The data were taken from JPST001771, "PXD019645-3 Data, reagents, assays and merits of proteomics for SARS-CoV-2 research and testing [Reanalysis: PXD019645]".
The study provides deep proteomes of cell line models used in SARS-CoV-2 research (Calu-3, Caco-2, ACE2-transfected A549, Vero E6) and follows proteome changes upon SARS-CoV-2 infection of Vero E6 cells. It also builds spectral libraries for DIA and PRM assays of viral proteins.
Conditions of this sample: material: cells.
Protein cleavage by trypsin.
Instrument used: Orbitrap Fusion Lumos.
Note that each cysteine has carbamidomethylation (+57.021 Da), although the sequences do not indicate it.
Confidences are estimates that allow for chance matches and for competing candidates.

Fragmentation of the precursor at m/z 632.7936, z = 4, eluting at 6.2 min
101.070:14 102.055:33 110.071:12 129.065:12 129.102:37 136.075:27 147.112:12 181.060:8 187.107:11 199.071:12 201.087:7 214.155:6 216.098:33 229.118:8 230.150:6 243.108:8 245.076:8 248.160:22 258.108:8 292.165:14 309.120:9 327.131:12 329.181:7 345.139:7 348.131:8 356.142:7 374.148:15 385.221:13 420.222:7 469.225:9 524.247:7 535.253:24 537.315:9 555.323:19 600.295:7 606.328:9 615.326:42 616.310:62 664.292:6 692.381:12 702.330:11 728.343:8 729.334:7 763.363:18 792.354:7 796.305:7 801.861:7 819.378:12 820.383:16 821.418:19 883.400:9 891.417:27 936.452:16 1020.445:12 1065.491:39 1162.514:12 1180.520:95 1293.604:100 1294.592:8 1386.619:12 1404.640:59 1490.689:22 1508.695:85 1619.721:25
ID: YKQDVEGAESQLDEDEHGLHTK (prob. 0.99)
PTMs: none; Molecular formula: C106H162N30O42; Matched intensity: 82%; Cleavages seen: 17 of 21; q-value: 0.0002; Precursor neutral mass: 2527.145 Da; Residues whose order the peaks leave open: Y1-K2, V5-E6, S10-Q11, G18-L19
Assigned peaks:
101.070 14 Imm-Q
102.055 33 Imm-E
110.071 12 Imm-H
129.065 12 GA internal
129.102 37 y(1)-H2O
136.075 27 Imm-Y
147.112 12 y(1)
181.060 8 unassigned
187.107 11 unassigned
199.071 12 unassigned
201.087 7 AE internal
214.155 6 unassigned
216.098 33 SQ internal
229.118 8 VE internal
230.150 6 y(2)-H2O
243.108 8 unassigned
245.076 8 DE internal
248.160 22 y(2)
258.108 8 EGA internal
292.165 14 b(2)
309.120 9 unassigned
327.131 12 ESQ-H2O internal
329.181 7 SQL internal
345.139 7 ESQ internal
348.131 8 unassigned
356.142 7 unassigned
374.148 15 unassigned
385.221 13 y(3)
420.222 7 b(3)
469.225 9 unassigned
524.247 7 y(9)-H2O++
535.253 24 b(4)
537.315 9 y(5)-H2O
555.323 19 y(5)
600.295 7 unassigned
606.328 9 unassigned
615.326 42 unassigned
616.310 62 b(5)-H2O
664.292 6 unassigned
692.381 12 y(6)
702.330 11 y(12)-H2O++
728.343 8 unassigned
729.334 7 unassigned
763.363 18 b(6)
792.354 7 unassigned
796.305 7 unassigned
801.861 7 unassigned
819.378 12 y(14)++
820.383 16 b(7)
821.418 19 y(7)
883.400 9 y(16)++
891.417 27 b(8)
936.452 16 y(8)
1020.445 12 unassigned
1065.491 39 y(9)
1162.514 12 y(10)-H2O
1180.520 95 y(10)
1293.604 100 y(11)
1294.592 8 unassigned
1386.619 12 unassigned
1404.640 59 y(12)-NH3
1490.689 22 y(13)-H2O
1508.695 85 y(13)
1619.721 25 y(14)-H2O